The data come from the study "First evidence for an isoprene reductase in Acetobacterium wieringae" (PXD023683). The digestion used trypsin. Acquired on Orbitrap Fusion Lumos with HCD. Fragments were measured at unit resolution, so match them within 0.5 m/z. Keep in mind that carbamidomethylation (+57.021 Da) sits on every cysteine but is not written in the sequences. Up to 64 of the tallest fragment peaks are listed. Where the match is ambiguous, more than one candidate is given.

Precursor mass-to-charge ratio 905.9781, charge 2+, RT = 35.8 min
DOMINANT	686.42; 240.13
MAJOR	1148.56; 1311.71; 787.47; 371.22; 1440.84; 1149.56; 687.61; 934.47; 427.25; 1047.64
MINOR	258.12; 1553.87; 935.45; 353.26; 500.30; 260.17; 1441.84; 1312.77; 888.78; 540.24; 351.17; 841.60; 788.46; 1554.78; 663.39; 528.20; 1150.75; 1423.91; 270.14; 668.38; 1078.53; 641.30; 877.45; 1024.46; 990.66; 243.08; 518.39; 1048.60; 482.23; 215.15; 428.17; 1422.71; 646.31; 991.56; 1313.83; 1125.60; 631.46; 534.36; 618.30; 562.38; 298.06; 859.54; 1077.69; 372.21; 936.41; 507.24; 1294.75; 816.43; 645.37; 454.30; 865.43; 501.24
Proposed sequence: EKLEYTLFTPAEEIK
Assignment confidence: confident, 99%
Modifications: none; Molecular formula: C84H131N17O27; Calculated monoisotopic mass: 1809.9400 Da; Cleavages seen: 12 of 14; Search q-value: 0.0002; Measured neutral mass: 1809.942 Da; Stretches of unproven order: P10-A11, I14-K15
Peak assignments: 260.17 = y2, 518.39 = y4, 686.42 = y6, 787.47 = y7, 934.47 = y8, 1047.64 = y9, 1148.56 = y10, 1311.71 = y11, 1440.84 = y12, 1553.87 = y13, 841.60 = y14++, 258.12 = b2, 371.22 = b3, 500.30 = b4, 663.39 = b5, 877.45 = b7, 1024.46 = b8, 1125.60 = b9, 1422.71 = b12, 668.38 = y6-H2O, 240.13 = b2-H2O, 353.26 = b3-H2O, 482.23 = b4-H2O, 645.37 = b5-H2O, 646.31 = b5-NH3, 859.54 = b7-H2O, 687.61 = y6 iso1, 788.46 = y7 iso1, 935.45 = y8 iso1, 1048.60 = y9 iso1, 1149.56 = y10 iso1, 1312.77 = y11 iso1, 1441.84 = y12 iso1, 1554.78 = y13 iso1